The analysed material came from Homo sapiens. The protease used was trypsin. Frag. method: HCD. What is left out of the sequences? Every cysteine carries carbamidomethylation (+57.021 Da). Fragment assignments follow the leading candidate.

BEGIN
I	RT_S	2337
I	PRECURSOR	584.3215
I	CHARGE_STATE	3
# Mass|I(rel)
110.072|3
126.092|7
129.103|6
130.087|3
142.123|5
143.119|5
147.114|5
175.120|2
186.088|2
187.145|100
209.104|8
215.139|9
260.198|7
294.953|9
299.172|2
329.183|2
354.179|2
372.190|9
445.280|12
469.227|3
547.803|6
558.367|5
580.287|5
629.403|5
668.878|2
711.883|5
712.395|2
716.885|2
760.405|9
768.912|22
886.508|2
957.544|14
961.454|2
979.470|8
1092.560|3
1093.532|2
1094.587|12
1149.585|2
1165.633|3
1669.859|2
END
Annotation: 110.072 (immonium H), 126.092 (immonium K(ac)-NH3), 129.103 (y1-H2O), 130.087 (y1-NH3), 143.119 (immonium K(ac)), 147.114 (y1), 186.088 (internal-GQ), 187.145 (a2), 209.104 (internal-AH), 215.139 (b2), 260.198 (y2), 299.172 (internal-IGQ), 329.183 (b3), 354.179 (internal-NSK[+42.0106]-H2O), 372.190 (internal-NSK[+42.0106]), 445.280 (y4), 547.803 (y10 2+), 558.367 (y5), 629.403 (y6), 711.883 (y13 2+), 760.405 (y14-NH3 2+), 768.912 (y14 2+), 886.508 (y8), 957.544 (y9), 1094.587 (y10), 1165.633 (y11)
Potential peptides:
- TINSK[+42.0106]AHAEQAIGQLK - 0.98
Mods: acetylation on K5 | Error: +3.0 ppm | Matched intensity: 85% | Backbone bonds with an ion: 11 of 15 | Taxon: Homo sapiens | Residues the ladder does not order: T1-I2, S4-K5, E9-Q10, G13-Q14